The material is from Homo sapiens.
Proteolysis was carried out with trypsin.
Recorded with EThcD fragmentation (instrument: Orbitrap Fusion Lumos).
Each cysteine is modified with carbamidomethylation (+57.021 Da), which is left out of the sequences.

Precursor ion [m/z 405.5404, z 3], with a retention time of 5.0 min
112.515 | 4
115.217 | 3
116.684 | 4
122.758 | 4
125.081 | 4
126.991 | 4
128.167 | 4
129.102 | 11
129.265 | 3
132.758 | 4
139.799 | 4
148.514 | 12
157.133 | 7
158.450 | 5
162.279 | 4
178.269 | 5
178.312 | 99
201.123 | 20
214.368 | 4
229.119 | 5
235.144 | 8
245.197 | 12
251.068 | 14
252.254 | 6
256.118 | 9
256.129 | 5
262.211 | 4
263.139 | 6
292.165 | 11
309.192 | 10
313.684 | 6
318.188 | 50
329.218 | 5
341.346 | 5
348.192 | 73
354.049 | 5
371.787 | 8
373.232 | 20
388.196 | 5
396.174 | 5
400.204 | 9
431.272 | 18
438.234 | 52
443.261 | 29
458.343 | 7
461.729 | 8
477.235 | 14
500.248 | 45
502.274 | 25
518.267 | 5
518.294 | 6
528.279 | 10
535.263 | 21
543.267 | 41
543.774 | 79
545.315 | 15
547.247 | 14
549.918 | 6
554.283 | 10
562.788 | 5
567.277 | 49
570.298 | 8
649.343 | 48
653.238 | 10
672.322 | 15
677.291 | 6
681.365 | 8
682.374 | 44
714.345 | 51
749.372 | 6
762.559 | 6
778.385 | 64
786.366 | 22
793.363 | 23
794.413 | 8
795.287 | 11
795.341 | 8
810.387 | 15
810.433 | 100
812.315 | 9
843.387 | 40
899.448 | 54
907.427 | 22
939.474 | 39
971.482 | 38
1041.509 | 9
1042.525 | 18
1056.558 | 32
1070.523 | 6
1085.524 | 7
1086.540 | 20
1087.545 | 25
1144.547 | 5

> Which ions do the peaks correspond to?
129.102 = y1-H2O, 292.165 = b2, 309.192 = c2, 373.232 = z3, 438.234 = c3, 502.274 = z4, 518.267 = z8++, 518.294 = y4, 543.267 = c8++, 567.277 = c4, 649.343 = z5, 714.345 = c5, 778.385 = z6, 843.387 = c6, 907.427 = z7, 971.482 = c7, 1085.524 = c8

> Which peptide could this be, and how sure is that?
YKEEFEKNK (99%)

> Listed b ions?
b2.

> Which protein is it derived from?
LIM and SH3 domain protein 1 (LASP1, Q14847), residues 86 to 94.